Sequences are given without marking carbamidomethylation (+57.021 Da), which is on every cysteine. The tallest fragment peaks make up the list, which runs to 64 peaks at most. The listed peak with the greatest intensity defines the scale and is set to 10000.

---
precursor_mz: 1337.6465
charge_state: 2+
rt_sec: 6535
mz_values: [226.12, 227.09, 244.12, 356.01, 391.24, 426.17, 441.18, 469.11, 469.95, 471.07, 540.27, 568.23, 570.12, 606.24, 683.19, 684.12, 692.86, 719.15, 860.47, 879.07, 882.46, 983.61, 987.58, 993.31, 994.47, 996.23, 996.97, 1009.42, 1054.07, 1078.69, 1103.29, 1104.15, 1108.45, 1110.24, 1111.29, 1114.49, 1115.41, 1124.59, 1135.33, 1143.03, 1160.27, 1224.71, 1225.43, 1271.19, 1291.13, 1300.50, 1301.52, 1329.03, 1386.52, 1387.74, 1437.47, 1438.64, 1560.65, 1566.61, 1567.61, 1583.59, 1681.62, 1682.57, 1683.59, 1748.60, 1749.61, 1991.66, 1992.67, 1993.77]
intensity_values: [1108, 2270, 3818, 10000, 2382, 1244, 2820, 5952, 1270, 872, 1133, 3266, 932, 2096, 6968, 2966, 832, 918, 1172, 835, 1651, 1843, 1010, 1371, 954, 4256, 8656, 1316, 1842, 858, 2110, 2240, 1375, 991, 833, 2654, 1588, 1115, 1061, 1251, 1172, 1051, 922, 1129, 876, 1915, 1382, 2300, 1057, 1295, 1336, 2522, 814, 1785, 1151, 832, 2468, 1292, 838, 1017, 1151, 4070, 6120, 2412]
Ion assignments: [(226.12, "y2-H2O"), (227.09, "b2"), (244.12, "y2"), (356.01, "b3"), (391.24, "y3"), (441.18, "a4"), (469.11, "b4"), (469.95, "b4 isotope"), (540.27, "a5"), (568.23, "b5"), (606.24, "y5"), (683.19, "b6"), (684.12, "b6 isotope"), (719.15, "y6 or y12++"), (882.46, "y7"), (983.61, "y8"), (987.58, "y17-H2O++"), (993.31, "b9"), (994.47, "b9 isotope"), (996.97, "y17++"), (1054.07, "y18++"), (1078.69, "b19++"), (1108.45, "b10"), (1114.49, "y9"), (1115.41, "y9 isotope"), (1160.27, "y20++"), (1224.71, "y21++"), (1300.50, "y11"), (1301.52, "y11 isotope"), (1437.47, "y12"), (1560.65, "b14"), (1566.61, "y13"), (1567.61, "y13 isotope"), (1681.62, "y14"), (1682.57, "y14 isotope"), (1991.66, "y17"), (1992.67, "y17 isotope")]
Potential peptides:
  PEEIVDPNVDEHSVMTYLSQFPK, 99%
Modified residues: none | Explained intensity: 72% | Bonds covered: 16 of 22 | Peptide ends: one end was not made by the enzyme | Order not shown by the fragments: P1-E2, P7-V9, S13-V14, Y17-L18, P22-K23

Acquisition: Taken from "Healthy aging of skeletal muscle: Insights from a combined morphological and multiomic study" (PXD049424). The sample was taken from Homo sapiens. The sample: material: skeletal muscle biopsy; clinical group: healthy (no neuromuscular disorder); extract: whole tissue protein lysate, tryptic digest. Proteolysis was carried out with trypsin. Fragmentation was carried out by HCD, with Orbitrap Fusion Lumos as the instrument. Fragment tolerance: 0.5 m/z.